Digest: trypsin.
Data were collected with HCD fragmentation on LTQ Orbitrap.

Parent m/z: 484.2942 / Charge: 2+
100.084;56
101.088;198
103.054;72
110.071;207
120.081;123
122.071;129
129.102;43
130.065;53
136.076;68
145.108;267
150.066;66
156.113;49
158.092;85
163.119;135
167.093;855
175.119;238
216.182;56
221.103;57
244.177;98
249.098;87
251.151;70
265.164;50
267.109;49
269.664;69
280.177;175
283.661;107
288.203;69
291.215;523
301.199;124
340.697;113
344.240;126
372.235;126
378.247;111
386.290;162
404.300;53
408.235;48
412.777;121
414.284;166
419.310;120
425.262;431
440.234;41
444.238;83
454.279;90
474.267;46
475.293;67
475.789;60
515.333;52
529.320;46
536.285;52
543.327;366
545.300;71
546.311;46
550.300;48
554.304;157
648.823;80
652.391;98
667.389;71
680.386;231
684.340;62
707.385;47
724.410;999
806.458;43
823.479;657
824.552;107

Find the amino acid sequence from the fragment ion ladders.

With a charge of 2+, the precursor at m/z 484.2942 amounts to 966.574 Da as a neutral molecule.

y series, read from the C-terminus, beginning at water plus a proton (19.018):
y1 175.119: +156.101 = R
y2 288.203: +113.084 = L/I
y3 425.262: +137.059 = H
y4 554.304: +129.042 = E
y5 667.389: +113.085 = L/I
y6 724.410: +57.021 = G
From the end of the y ladder to the whole peptide (MH+): 243.17 = V with the terminal +144.10

Here is the b series, read from the N-terminus and starting from a proton (1.007):
b1 244.177: +243.170 = V with the terminal +144.10
b2 301.199: +57.022 = G
b3 414.284: +113.085 = L/I
b4 543.327: +129.043 = E
b5 680.386: +137.059 = H
Gap from the last b ion to MH+ - H2O: 269.18 = a gap that may be L/I + R (this step gives no order)

The peptide assignment is (+144.10)-VGLEHLR, for which the calculated mass is 966.573 Da. The masses do not tell L from I, so that choice is not read from the ladders.

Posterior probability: 99%
Fragment ions: 724.41 is y6, 425.26 is y3, 543.33 is b4, 145.11 is tag ion, 175.12 is y1, 680.39 is b5, 110.07 is imm(H), 414.28 is b3, 386.29 is a3, 554.30 is y4, 301.20 is b2, 340.70 is b5^2, 244.18 is b1, 652.39 is a5, 249.10 is int EH-H2O, 158.09 is y1-NH3, 667.39 is y5, 251.15 is int HL, 288.20 is y2, 475.29 is prec-H2O^2, 216.18 is a1, 515.33 is a4, 267.11 is int EH, 408.24 is y3-NH3, 707.39 is y6-NH3